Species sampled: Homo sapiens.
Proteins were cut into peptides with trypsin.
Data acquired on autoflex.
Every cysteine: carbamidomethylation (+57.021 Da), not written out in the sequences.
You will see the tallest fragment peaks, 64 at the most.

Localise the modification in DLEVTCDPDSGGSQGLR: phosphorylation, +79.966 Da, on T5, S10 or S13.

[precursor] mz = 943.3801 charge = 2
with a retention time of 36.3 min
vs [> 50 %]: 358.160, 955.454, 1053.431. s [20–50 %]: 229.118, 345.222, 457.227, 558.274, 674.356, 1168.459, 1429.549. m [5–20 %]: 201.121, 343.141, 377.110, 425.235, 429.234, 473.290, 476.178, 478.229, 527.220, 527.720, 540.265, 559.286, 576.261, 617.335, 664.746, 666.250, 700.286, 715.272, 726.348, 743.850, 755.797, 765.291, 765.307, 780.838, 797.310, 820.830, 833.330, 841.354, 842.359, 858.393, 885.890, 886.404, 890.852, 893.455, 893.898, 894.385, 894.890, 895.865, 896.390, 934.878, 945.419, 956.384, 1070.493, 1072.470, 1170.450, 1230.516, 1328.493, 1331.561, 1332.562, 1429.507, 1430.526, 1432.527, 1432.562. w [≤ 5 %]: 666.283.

What is seen for y6 at 617.335 and y7 at 674.356 fits S10 and does not fit S13. The assignment to S10 agrees with b5 at 558.274, y10 at 1053.431 and y11 at 1168.459, while the assignment to T5 does not. So it is S10: DLEVTCDPDS(ph)GGSQGLR.

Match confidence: confident
Peak identities: {"a2": 201.12, "b2": 229.12, "y3": 345.22, "b3": 358.16, "int. TCD": 377.11, "a4": 429.23, "b4": 457.23, "int. VTCD": 476.18, "y10-H3PO4(2+)": 478.23, "y10(2+)": 527.22, "b5-H2O": 540.27, "b5": 558.27, "y6": 617.34, "y12(2+)": 664.75, "y13-H3PO4(2+)": 666.28, "y7": 674.36, "b6-H2O": 700.29, "y13(2+)": 715.27, "y14-H2O(2+)": 755.80, "b7": 833.33, "y8": 841.35, "y9-H3PO4": 858.39, "parent-H3PO4(2+)": 894.39, "parent-NH3(2+)": 934.88, "y10-H3PO4": 955.45, "y9": 956.38, "y10": 1053.43, "y11-H3PO4": 1070.49, "y11": 1168.46, "y12-H3PO4": 1230.52, "y12": 1328.49, "y13-H3PO4": 1331.56, "y13-H3PO4 13C": 1332.56, "y13": 1429.55}